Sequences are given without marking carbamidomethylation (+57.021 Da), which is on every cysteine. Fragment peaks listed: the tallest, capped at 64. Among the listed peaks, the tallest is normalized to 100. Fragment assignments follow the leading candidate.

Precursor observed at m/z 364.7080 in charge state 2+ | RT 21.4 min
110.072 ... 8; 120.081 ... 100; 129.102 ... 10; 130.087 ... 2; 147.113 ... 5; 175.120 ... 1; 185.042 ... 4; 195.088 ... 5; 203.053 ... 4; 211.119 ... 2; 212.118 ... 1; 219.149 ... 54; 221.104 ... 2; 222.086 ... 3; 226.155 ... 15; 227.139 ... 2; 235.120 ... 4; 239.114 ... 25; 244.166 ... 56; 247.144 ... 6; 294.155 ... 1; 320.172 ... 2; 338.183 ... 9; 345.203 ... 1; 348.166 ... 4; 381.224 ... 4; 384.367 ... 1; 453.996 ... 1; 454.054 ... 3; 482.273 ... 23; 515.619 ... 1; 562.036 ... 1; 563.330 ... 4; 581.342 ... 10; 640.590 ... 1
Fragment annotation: 110.072 -> imm. H; 120.081 -> imm. F; 129.102 -> y1-H2O; 130.087 -> y1-NH3; 147.113 -> y1; 211.119 -> internal TH-CO; 219.149 -> a2; 221.104 -> internal TH-H2O; 226.155 -> y2-H2O; 227.139 -> y2-NH3; 235.120 -> internal HP; 239.114 -> internal TH; 244.166 -> y2; 247.144 -> b2; 320.172 -> internal VTH-H2O; 338.183 -> internal VTH; 381.224 -> y3; 482.273 -> y4; 563.330 -> y5-H2O; 581.342 -> y5
Rank 1: FVTHPK
P(correct): 0.99
Other possibilities: n/a
PTMs: none
Precursor error: -0.4 ppm
Cleavages seen: 5 of 5
Protein: Cytosol aminopeptidase (LAP3, P28838)
Residues the ladder does not order: none

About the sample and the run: The biological material was derived from Homo sapiens. Ions fragmented via HCD.